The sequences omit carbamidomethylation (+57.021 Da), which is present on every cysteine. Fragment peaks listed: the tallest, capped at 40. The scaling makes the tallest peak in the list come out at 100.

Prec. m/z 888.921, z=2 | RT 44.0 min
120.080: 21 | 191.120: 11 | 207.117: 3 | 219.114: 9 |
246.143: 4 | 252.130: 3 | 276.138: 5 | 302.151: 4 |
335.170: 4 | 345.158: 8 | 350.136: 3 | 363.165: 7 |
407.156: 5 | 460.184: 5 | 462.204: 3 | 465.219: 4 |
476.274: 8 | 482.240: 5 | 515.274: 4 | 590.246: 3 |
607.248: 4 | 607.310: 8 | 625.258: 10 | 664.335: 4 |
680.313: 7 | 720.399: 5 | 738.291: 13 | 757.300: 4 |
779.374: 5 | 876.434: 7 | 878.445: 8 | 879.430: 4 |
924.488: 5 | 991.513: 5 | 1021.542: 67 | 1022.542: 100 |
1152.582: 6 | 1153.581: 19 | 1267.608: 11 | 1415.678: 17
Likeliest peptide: FAGSFDMPGFLMSELK
Certainty: 99%
Molecular formula: C82H121N17O23S2 | Calculated monoisotopic mass: 1775.8263 Da | Organism: Actinidia chinensis | Observed mass: 1775.827 Da
Fragment ions: imm F (120.080), a2 (191.120), b2 (219.114), b3 (276.138), int PGF (302.151), a4 (335.170), b4-H2O (345.158), int SFD (350.136), b4 (363.165), int GSFD (407.156), y4 (476.274), b6-H2O (607.248), y5 (607.310), b6 (625.258), y6 (720.399), b7-H2O (738.291), y8 (924.488), y9 (1021.542), y10 (1152.582), y11 (1267.608)

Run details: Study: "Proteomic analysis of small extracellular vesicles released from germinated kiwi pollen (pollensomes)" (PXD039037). In terms of species, the sample is from Actinidia chinensis. The sample: material: extracellular vesicles from pollen; treatment: germinated pollen; medium: germination medium (10% sucrose, boric acid, calcium nitrate). Cleaved with trypsin. Measured on TripleTOF 6600.